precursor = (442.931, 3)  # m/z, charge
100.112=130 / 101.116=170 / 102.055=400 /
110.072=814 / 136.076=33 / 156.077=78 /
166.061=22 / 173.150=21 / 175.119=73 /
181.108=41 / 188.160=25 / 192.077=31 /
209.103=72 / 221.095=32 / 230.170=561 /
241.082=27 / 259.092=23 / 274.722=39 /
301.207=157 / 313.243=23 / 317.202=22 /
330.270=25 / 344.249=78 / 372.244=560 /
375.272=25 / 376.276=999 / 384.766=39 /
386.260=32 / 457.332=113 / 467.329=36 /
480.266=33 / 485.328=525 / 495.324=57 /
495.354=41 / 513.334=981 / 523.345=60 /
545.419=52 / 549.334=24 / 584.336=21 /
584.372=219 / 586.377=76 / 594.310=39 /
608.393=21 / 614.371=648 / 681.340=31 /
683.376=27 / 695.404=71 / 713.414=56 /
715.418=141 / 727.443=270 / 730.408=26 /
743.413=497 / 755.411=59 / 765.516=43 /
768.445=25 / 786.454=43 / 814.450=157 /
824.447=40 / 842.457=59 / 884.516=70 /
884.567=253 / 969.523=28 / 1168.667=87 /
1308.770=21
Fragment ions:
376.276	y1
513.334	y2
584.372	y3
713.414	y4
842.457	y5
301.207	b1
372.244	b2
485.328	b3
614.371	b4
743.413	b5
814.450	b6
495.324	y2-H2O
695.404	y4-H2O
824.447	y5-H2O
344.249	a2
457.332	a3
586.377	a4
715.418	a5
786.454	a6
181.108	int AH-CO
209.103	int AH
241.082	int EE-H2O
259.092	int EE
102.055	E immonium
110.072	H immonium
230.170	tag ion
First choice: [TMT6plex]-AAIEEAHK[TMT6plex] 0.99
Elemental formula: C53[13C]8H101N13[15N]2O17
Explained intensity: 78%
Bonds covered: 7 of 7
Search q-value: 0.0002
Organism: Staphylococcus aureus
Observed mass: 1325.771 Da
Order taken from the database: none

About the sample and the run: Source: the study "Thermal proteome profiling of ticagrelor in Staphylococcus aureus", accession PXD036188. The sample originates from Staphylococcus aureus. The sample: tmt mix: ticagrelor doses and temperatures (2D thermal proteome profiling). Cleaved with trypsin. Note that the instrument was Q Exactive.